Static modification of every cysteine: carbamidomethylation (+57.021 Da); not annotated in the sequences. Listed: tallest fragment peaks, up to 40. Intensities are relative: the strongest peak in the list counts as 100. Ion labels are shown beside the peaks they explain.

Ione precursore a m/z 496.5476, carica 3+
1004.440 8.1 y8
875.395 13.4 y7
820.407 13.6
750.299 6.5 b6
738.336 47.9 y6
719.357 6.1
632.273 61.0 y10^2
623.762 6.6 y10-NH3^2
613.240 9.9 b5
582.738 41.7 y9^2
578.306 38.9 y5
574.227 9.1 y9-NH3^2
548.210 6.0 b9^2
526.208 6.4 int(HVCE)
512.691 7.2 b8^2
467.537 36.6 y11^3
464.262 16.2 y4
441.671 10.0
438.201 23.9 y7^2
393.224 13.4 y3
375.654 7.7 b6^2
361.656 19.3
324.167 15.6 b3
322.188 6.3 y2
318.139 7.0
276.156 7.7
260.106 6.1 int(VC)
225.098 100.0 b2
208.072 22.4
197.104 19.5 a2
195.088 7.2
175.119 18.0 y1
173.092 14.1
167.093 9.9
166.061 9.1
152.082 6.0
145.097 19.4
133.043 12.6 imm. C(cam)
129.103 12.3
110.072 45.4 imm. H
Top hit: SHVCEHCNAAFR
Posterior probability: 99%
Alternatives: none
Mods: only the fixed ones | Monoisotopic mass: 1486.6194 Da | Precursor error: +1.1 ppm | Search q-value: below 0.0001 | Protein: Zinc finger protein 148 (ZNF148, Q9UQR1) | Position in protein: 170-181 | Observed mass: 1486.621 Da

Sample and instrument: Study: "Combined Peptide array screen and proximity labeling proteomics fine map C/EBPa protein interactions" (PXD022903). Sample source (organism): Homo sapiens. Sample details: strain: NB4; material: cells; extract: neutravidin pulldown of biotinylated proteins; method: BioID, label-free DDA, Q Exactive HF-X. The digesting enzyme was trypsin. Fragmentation: HCD.